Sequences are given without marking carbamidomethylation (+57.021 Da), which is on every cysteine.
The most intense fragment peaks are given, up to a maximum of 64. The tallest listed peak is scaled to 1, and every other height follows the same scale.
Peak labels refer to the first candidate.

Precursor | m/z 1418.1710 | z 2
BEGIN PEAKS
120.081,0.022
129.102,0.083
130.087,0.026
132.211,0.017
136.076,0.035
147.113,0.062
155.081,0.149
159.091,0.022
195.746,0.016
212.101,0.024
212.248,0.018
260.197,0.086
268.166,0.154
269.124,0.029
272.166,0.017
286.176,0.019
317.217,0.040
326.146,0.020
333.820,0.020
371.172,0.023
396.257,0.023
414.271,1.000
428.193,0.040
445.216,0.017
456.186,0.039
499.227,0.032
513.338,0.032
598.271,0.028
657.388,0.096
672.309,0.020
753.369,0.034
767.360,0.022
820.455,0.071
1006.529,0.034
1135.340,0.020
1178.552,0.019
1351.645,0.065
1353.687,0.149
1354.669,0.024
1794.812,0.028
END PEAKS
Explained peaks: {"414.27": "y4", "268.17": "internal PGL", "155.08": "b2", "657.39": "y7", "260.20": "y2", "129.10": "y1-H2O", "820.46": "y8", "147.11": "y1", "317.22": "y3", "456.19": "b5-NH3", "136.08": "Imm-Y", "1006.53": "y9", "753.37": "b9-H2O", "513.34": "y5", "269.12": "b3", "130.09": "y1-NH3", "212.10": "internal PN", "396.26": "y4-H2O", "159.09": "Imm-W", "120.08": "Imm-F", "672.31": "b8", "326.15": "b4", "1178.55": "b13"}
Interpretation: GPNGFAAGVAAQHSQDYSAWYGSVPGLK
Assignment confidence: 99%
PTMs: none; Elemental formula: C128H183N35O39; Protein match: Pyruvate dehydrogenase E1 component subunit beta (ace-3, Q1K937); Protein's organism: Neurospora crassa; Neutral mass: 2834.327 Da; Stretches of unproven order: G1-P2, F5-G8, V9-H13, S14-A19, G22-S23

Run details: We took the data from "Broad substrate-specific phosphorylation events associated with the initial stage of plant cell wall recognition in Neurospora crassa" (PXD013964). The sample was obtained from Neurospora crassa. Sample details: strain: FGSC 2489; genotype: wild type; medium: Vogel's salts, pre-grown on 2% sucrose; treatment: glucomannodextrins; dose: 2 mM; time: 2 minute. The protein sample was treated with trypsin for digestion. Instrument: Q Exactive.